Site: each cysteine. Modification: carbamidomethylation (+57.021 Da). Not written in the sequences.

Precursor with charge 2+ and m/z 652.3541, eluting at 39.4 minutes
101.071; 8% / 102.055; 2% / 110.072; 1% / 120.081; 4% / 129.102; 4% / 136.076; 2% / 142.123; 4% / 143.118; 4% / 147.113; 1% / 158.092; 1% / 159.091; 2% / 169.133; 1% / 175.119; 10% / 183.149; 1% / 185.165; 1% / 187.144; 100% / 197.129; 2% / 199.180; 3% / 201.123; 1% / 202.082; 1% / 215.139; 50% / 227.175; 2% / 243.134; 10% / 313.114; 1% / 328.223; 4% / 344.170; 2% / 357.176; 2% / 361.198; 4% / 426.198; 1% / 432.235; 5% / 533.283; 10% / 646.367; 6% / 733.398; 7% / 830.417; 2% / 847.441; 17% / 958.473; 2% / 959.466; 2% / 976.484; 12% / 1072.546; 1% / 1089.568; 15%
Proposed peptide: TILENSLTAWR - 99%
Mods: none; Chemical formula: C58H94N16O18; Share of listed intensity explained: 89%; Bond coverage: 9 of 10; From protein: 6-phosphogluconate dehydrogenase, decarboxylating (gnd, B6ERV5); Residues: 395-405
Fragment matches:
101.071; 8% unknown / 102.055; 2% Imm-E / 110.072; 1% unknown / 120.081; 4% unknown / 129.102; 4% unknown / 136.076; 2% unknown / 142.123; 4% unknown / 143.118; 4% unknown / 147.113; 1% unknown / 158.092; 1% y1-NH3 / 159.091; 2% Imm-W / 169.133; 1% unknown / 175.119; 10% y1 / 183.149; 1% unknown / 185.165; 1% unknown / 187.144; 100% a2 / 197.129; 2% b2-H2O / 199.180; 3% internal IL-CO / 201.123; 1% internal SL / 202.082; 1% internal NS / 215.139; 50% b2 / 227.175; 2% internal IL / 243.134; 10% internal LE / 313.114; 1% unknown / 328.223; 4% b3 / 344.170; 2% y2-NH3 / 357.176; 2% internal LEN / 361.198; 4% y2 / 426.198; 1% unknown / 432.235; 5% y3 / 533.283; 10% y4 / 646.367; 6% y5 / 733.398; 7% y6 / 830.417; 2% y7-NH3 / 847.441; 17% y7 / 958.473; 2% y8-H2O / 959.466; 2% y8-NH3 / 976.484; 12% y8 / 1072.546; 1% y9-NH3 / 1089.568; 15% y9

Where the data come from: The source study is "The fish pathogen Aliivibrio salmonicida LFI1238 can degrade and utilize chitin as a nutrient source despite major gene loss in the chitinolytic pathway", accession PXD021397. This one is from Aliivibrio salmonicida LFI1238. Cultures in minimal medium with 1% beta-chitin harvested at mid-exponential phase; supernatant, pellet and chitin-bound fractions; BugBuster lysis, TCA precipitation, short SDS-gel cleanup, in-gel trypsin digestion, C18 ZipTip; label-free LC-MS/MS on Q Exactive. Proteins were proteolysed with trypsin. Mass spectrometer Q Exactive, fragmentation HCD.